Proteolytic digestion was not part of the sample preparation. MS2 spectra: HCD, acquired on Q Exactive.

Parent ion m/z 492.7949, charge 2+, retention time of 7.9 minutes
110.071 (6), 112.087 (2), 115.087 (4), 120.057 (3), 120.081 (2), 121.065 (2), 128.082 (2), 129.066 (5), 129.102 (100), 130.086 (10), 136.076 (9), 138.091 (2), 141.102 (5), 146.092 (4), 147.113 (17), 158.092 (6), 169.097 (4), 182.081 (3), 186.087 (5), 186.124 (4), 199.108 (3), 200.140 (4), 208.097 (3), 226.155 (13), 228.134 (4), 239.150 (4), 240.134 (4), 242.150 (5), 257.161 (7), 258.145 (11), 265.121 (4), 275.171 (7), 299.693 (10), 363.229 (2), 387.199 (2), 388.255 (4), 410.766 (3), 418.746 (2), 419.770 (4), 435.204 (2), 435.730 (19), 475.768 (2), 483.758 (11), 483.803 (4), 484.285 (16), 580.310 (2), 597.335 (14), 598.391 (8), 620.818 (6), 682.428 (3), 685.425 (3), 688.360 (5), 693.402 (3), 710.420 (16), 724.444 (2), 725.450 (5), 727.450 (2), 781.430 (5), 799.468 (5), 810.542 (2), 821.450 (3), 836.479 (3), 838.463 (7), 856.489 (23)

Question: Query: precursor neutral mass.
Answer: Applying (m/z − 1.00728) × 2 yields 983.575 Da.

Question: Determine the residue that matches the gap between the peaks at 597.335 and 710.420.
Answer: The observed gap, 113.085, agrees with the residue mass of leucine or isoleucine (L/I), 113.084.

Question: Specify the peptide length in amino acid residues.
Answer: Residues: 9.

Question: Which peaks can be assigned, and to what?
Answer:
- 147.113: y_1 +K
- 275.171: y_2 +Q
- 388.255: y_3 +L
- 598.391: y_5 +PL
- 685.425: y_6 +S
- 799.468: y_7 +N
- 856.489: y_8 +G
- 186.124: b_2 +KG
- 387.199: b_4 +NS
- 597.335: b_6 +PL
- 710.420: b_7 +L
- 129.102: y_1-H2O
- 130.086: y_1-NH3
- 257.161: y_2-H2O
- 258.145: y_2-NH3
- 169.097: b_2-NH3
- 580.310: b_6-NH3
- 821.450: b_8-NH3
- 682.428: a_7
- 484.285: p-NH3²⁺

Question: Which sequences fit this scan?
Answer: KGNSPLLQK
Confidence: firm